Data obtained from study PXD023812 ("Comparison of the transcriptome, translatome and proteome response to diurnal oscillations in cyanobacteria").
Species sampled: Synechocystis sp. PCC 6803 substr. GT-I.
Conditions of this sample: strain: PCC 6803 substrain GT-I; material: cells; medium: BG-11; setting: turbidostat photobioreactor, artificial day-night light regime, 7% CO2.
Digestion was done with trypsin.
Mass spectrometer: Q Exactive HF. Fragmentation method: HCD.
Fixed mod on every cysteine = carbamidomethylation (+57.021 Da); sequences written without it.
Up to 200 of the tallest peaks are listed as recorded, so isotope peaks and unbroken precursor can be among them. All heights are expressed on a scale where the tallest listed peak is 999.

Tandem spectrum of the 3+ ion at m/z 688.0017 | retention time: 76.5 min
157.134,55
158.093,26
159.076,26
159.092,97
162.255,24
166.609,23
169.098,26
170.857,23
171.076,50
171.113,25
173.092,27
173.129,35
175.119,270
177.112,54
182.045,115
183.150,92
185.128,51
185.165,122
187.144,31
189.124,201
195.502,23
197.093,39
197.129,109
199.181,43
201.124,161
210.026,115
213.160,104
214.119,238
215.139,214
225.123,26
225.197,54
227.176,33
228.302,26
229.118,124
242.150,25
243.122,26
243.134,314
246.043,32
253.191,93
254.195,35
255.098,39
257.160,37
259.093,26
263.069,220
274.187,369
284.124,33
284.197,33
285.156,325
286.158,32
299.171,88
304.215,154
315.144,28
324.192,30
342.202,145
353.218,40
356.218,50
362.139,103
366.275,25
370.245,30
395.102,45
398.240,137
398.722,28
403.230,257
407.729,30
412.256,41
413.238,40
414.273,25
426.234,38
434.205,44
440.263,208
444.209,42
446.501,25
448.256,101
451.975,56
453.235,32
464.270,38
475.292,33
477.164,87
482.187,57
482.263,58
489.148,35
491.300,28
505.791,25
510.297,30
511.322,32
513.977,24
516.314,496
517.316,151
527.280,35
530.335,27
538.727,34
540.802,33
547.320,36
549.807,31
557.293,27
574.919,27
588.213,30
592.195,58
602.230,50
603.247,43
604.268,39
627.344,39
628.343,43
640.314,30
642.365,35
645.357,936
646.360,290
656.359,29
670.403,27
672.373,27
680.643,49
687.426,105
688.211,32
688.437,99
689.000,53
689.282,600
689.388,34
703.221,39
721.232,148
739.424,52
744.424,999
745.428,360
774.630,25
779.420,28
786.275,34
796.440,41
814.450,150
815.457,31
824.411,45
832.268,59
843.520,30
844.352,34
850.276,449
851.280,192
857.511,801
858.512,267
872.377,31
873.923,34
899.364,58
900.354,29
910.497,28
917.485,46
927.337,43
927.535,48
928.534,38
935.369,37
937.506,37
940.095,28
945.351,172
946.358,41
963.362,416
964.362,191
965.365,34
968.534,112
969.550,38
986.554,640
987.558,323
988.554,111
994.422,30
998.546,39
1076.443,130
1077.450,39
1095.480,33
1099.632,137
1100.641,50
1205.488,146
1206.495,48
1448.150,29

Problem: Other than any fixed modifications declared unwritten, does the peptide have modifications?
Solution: Yes, this peptide carries oxidation on M2.

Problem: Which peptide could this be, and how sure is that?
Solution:
1. DM[Oxidation]VDDEELLELVELEVR (0.99)

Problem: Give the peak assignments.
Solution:
158.093: y1-NH3
175.119: y1
185.165: LV-CO internal
199.181: LL-CO internal
201.124: VE-CO internal
213.160: LV internal
215.139: EL-CO internal
225.123: EL-H2O internal
227.176: LL internal
229.118: VE internal
243.134: EL internal
257.160: y2-NH3
259.093: EE internal
263.069: b2
274.187: y2
324.192: ELV-H2O internal
342.202: ELV internal
356.218: ELL internal
362.139: b3
403.230: y3
477.164: b4
489.148: DDEE internal
516.314: y4
517.316: y4 iso1
592.195: b5
627.344: y5-H2O
645.357: y5
646.360: y5 iso1
703.221: b6-H2O
721.232: b6
744.424: y6
745.428: y6 iso1
786.275: b7-CH4SO
832.268: b7-H2O
850.276: b7
851.280: b7 iso1
857.511: y7
858.512: y7 iso1
899.364: b8-CH4SO
935.369: a8
945.351: b8-H2O
946.358: b8-H2O iso1
963.362: b8
964.362: b8 iso1
965.365: b8 iso2
968.534: y8-H2O
986.554: y8
987.558: y8 iso1
988.554: y8 iso2
1076.443: b9
1077.450: b9 iso1
1099.632: y9
1100.641: y9 iso1
1205.488: b10
1206.495: b10 iso1

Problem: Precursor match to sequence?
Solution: Referenced to the computed m/z of 688.0014, the error is +0.4 ppm.

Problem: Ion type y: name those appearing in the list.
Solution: y1, y2, y3, y4, y5, y6, y7, y8 and y9.

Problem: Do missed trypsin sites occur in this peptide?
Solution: Missed sites: 0.

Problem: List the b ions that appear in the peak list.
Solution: b2, b3, b4, b5, b6, b7, b8, b9 and b10.